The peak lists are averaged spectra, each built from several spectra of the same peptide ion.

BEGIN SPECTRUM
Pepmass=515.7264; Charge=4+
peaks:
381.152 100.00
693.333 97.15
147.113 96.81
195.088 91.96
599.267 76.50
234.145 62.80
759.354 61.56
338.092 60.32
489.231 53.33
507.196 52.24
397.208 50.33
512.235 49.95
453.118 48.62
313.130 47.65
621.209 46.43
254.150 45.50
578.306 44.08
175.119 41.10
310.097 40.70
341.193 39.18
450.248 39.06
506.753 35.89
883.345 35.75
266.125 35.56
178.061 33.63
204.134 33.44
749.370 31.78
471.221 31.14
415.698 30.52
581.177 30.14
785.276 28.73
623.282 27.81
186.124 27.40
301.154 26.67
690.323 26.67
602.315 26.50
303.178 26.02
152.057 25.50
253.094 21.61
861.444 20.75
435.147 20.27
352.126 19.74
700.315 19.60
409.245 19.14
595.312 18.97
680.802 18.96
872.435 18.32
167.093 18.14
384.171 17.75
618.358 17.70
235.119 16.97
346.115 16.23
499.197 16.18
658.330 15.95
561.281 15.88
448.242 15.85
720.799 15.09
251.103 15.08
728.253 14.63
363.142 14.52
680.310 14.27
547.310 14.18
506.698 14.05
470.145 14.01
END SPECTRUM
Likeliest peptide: KGN[Deamidated]TSLYDHNNN[Deamidated]TSDYSK (prob. 55%) / KGN[Deamidated]TSLYDHN[Deamidated]NNTSDYSK (prob. 30%) / KGN[Deamidated]TSLYDHNN[Deamidated]NTSDYSK (prob. 15%)
The fragments leave the site open.
Fragment matches (first sequence): 147.113 y1, 186.124 b2, 234.145 y2, 301.154 b3, 397.208 y3, 471.221 b5-18, 489.231 b5, 512.235 y4, 599.267 y5, 602.315 b6, 623.282 b11(2+), 700.315 y6

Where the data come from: The analysed material came from Escherichia coli. Fragmented by HCD.